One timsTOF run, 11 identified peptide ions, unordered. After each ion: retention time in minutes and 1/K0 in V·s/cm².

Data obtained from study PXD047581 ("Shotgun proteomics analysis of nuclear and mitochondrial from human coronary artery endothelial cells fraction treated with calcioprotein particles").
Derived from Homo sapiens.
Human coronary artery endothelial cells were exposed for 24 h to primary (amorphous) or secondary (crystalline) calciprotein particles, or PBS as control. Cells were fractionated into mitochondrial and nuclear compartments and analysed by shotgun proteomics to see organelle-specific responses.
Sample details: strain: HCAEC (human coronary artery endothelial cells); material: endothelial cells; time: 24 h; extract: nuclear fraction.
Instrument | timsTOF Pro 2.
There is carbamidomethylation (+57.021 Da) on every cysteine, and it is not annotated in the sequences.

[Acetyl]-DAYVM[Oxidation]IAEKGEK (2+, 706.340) RT 45.3 min; 1/K0 = 0.981
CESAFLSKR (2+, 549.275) RT 9.6 min; 1/K0 = 0.892
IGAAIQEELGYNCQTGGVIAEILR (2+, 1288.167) RT 49.7 min; 1/K0 = 1.322
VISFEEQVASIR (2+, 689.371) RT 33.7 min; 1/K0 = 0.983
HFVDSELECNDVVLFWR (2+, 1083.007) RT 45.3 min; 1/K0 = 1.198
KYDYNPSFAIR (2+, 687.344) RT 21.6 min; 1/K0 = 0.973
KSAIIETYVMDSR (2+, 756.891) RT 23.4 min; 1/K0 = 1.024
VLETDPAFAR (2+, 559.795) RT 20.7 min; 1/K0 = 0.881
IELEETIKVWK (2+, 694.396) RT 32.7 min; 1/K0 = 0.992
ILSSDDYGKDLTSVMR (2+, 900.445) RT 31.4 min; 1/K0 = 1.152
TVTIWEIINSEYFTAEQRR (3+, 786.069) RT 50.2 min; 1/K0 = 0.995